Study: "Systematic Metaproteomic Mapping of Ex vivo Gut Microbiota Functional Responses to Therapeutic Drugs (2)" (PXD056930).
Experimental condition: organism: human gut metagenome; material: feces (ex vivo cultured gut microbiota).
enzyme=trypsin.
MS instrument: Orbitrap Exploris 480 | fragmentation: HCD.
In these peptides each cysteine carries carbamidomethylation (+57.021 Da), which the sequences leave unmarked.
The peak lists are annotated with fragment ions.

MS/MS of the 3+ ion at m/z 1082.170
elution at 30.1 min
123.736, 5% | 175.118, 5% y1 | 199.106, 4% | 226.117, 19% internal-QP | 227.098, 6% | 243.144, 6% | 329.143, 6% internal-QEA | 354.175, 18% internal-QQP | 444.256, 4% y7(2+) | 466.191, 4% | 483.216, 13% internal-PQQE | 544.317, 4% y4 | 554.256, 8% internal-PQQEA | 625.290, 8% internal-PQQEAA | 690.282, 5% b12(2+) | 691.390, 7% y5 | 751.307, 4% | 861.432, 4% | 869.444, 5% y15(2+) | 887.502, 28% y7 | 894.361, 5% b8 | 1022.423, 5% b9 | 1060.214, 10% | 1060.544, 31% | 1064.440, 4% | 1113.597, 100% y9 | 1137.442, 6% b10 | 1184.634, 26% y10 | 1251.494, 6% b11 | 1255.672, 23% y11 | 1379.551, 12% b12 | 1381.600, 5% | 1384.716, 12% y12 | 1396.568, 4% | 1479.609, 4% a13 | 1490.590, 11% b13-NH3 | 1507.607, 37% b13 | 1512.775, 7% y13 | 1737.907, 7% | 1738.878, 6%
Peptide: AENENAQHQDNQQPQQEAAPEPVFQLQR [99%]
Mods: none; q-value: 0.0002; Neutral mass: 3243.488 Da; Residues the ladder does not order: A1-H8, P14-Q15, P20-E21, P22-V23, Q25-Q27